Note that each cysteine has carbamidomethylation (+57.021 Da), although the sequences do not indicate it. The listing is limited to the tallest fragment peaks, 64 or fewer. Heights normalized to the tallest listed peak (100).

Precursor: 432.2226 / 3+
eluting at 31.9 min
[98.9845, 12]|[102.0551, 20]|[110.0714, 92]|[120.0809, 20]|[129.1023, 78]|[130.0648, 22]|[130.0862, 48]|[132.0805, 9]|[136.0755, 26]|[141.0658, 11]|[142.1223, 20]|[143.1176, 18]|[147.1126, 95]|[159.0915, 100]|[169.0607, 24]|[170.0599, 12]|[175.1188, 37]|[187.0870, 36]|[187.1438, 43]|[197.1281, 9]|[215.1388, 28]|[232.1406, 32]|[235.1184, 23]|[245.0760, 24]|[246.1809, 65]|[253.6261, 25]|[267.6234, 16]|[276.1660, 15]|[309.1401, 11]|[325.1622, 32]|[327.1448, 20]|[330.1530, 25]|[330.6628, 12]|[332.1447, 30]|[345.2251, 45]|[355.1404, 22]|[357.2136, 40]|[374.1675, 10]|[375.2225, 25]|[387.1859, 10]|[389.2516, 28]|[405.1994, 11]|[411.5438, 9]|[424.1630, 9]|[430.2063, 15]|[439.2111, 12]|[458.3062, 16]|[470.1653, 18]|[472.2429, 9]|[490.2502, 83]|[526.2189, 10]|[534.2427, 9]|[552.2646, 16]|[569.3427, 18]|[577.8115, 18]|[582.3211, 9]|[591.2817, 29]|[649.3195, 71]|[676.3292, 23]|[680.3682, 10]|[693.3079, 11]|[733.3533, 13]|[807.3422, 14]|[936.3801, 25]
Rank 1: LYREGWDEVK
Confidence: 0.90
Runners-up: none found
Modifications: none
Formula: C59H87N15O18
Monoisotopic mass: 1293.6354 Da
Precursor mass error: +8.2 ppm
Share of listed intensity explained: 39%
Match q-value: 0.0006
Protein: Nebulin (Neb, A0A571BF58)
Location: 4696-4705
Neutral mass: 1293.646 Da
Order not fixed by the main ion series: Y2-E4
Fragment matches:
102.0551 → immonium E
129.1023 → y1-H2O
130.0862 → y1-NH3
136.0755 → immonium Y
147.1126 → y1
159.0915 → immonium W
246.1809 → y2
330.1530 → y5-NH3++
357.2136 → y3-H2O
375.2225 → y3
472.2429 → y4-H2O
490.2502 → y4
591.2817 → y9++
676.3292 → y5
733.3533 → y6

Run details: Taxonomy: Mus musculus. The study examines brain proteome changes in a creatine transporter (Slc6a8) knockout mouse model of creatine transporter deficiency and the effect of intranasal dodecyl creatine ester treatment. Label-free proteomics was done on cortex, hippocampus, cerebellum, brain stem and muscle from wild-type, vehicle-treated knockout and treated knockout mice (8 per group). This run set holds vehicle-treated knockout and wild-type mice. Protein cleavage by trypsin. Data were collected with HCD fragmentation on Q Exactive HF.